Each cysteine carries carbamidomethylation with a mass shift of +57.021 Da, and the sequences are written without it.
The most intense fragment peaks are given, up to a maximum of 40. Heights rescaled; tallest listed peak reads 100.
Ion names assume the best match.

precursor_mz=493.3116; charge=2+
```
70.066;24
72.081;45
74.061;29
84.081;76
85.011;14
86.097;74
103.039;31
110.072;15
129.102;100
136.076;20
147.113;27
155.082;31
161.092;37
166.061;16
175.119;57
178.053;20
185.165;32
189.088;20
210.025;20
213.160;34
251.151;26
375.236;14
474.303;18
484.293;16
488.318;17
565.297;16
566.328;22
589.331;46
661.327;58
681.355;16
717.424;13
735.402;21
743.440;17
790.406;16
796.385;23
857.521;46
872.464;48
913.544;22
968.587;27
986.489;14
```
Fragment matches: y(1) at 175.119, y(3) at 375.236, y(4) at 488.318, y(8) at 857.521, Imm-K-NH3 at 84.081, Imm-L/I at 86.097
Top hit: KGAQILLSR [confident, 99%]
Modified residues: none; Error: +0.6 ppm; Explained intensity: 23%; Backbone bonds with an ion: 4 of 8; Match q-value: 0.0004; Protein match: Protein EFR3 (EFR3, Q03653); Species: Saccharomyces cerevisiae; Measured neutral mass: 984.609 Da; Residues the ladder does not order: G2-I5, L7-S8

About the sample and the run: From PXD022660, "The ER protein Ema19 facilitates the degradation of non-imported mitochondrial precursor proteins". The study covers Chlamydomonas reinhardtii and Saccharomyces cerevisiae. The sample: material: cell lysate; medium: full medium with 2% glucose; extract: GFP-Trap co-immunoprecipitation, on-bead tryptic digest. Proteins were digested with trypsin. What were the spectra measured on? Q Exactive HF. These are deconvoluted peaks, so an ion of higher charge, the precursor included, can appear at its 1+ m/z.